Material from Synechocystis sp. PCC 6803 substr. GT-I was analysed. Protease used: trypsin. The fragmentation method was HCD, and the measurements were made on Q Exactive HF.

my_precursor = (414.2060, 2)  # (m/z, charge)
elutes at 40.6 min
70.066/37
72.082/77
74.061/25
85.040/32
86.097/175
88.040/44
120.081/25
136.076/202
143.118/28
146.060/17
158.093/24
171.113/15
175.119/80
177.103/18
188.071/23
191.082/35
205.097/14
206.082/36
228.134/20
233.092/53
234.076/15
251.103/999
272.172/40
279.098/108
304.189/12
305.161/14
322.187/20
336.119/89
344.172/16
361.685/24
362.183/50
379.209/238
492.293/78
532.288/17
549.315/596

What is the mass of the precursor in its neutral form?
The neutral mass is 826.397 Da, from (m/z − 1.00728) × 2.

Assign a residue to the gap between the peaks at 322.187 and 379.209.
Observed 57.022, residue mass 57.021, matched to glycine (G).

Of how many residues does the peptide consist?
Number of residues: 7.

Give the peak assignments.
175.119 y1+ | 322.187 y2+ | 379.209 y3+ | 492.293 y4+ | 549.315 y5+ | 279.098 b2+ | 336.119 b3+ | 158.093 y1-NH3+ | 305.161 y2-NH3+ | 362.183 y3-NH3+ | 532.288 y5-NH3+ | 88.040 a1+ | 251.103 a2+ | 143.118 internal GL-CO | 171.113 internal GL | 177.103 internal GF-CO | 205.097 internal GF | 228.134 internal GLG | 86.097 immonium L/I | 120.081 immonium F | 136.076 immonium Y

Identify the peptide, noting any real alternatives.
DYGLGFR
Estimated confidence: 0.99

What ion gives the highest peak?
The identity of the m/z 251.103 peak is a2+: the first 2 residues (DY), charge 1+, minus CO.

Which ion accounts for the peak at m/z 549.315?
That peak, m/z 549.315, is y5+: the last 5 residues (GLGFR), charge 1+.

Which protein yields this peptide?
Demethylphylloquinone reductase NdbB (ndbB, P73735), residues 130 to 136.